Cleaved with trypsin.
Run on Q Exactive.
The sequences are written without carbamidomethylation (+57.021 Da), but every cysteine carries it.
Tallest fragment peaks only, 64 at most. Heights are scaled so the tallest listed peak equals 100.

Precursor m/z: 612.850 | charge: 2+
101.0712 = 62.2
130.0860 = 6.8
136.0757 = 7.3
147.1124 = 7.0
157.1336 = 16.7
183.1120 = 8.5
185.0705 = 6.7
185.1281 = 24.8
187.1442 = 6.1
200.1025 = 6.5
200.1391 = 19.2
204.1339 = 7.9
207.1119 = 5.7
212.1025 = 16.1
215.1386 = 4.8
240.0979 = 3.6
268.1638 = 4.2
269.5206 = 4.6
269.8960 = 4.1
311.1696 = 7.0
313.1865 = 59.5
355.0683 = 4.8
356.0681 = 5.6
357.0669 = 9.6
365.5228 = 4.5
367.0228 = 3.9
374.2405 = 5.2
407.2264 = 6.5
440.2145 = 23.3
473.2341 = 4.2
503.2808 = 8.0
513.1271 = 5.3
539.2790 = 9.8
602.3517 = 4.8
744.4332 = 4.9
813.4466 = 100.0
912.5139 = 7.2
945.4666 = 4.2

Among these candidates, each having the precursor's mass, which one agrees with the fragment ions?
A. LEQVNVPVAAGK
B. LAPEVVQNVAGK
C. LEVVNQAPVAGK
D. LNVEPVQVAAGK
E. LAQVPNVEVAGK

Answer: E, LAQVPNVEVAGK. Matches among the b and y ions: 2 for A, 4 for B, 3 for C, 2 for D and 10 for E.

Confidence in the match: 99%
Marked peaks: 813.4466 [y8+], 101.0712 [imm. Q], 313.1865 [b3+], 185.1281 [b2+], 440.2145 [int(PNVE)], 157.1336 [a2+], 212.1025 [int(PN)], 539.2790 [int(PNVEV)], 503.2808 [y5+], 204.1339 [y2+], 912.5139 [y9+], 147.1124 [y1+], 311.1696 [int(VPN)], 130.0860 [y1-NH3+], 200.1025 [int(AQ)], 407.2264 [y8++], 374.2405 [y4+], 602.3517 [y6+]